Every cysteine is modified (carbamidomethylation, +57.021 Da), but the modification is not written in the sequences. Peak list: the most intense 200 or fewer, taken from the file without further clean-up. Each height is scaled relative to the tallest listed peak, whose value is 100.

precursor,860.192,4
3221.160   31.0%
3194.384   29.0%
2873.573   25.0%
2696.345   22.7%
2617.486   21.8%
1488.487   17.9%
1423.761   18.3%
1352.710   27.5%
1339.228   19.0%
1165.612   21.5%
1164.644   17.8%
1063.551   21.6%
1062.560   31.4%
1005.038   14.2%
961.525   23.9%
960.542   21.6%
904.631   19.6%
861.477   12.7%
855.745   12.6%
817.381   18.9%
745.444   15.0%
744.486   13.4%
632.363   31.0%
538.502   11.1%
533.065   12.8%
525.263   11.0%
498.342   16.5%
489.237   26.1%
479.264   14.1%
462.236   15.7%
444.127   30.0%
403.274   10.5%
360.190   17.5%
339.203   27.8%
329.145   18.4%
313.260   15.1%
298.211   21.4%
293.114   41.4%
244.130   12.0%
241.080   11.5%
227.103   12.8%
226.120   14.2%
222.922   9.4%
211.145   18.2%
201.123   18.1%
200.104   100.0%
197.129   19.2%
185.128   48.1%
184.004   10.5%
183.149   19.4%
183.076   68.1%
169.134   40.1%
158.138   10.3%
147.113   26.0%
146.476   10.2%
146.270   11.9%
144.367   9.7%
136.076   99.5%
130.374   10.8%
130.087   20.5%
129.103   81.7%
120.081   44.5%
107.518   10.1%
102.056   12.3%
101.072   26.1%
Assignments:
101.072  Q immonium
102.056  E immonium
129.103  y1-18
130.087  y1-17
136.076  Y immonium
147.113  y1
183.076  b2-17
200.104  b2
329.145  b3
339.203  internal PLQ
360.190  internal PVY
489.237  internal EPVY
525.263  b5
632.363  y6
745.444  y7
817.381  b7
961.525  y9
1062.560  y10
Top candidate: AQEPVYEPLQGTVSSVDKYGNLTTDITEAALK
Estimated confidence: probable, 90%
Formula: C151H241N37O54 | Calculated mass: 3436.7250 Da | Backbone bonds with an ion: 9 of 31 | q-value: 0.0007

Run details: The sample: material: cell pellet. Peptides were generated by digestion with trypsin. Analysis was carried out on Q Exactive.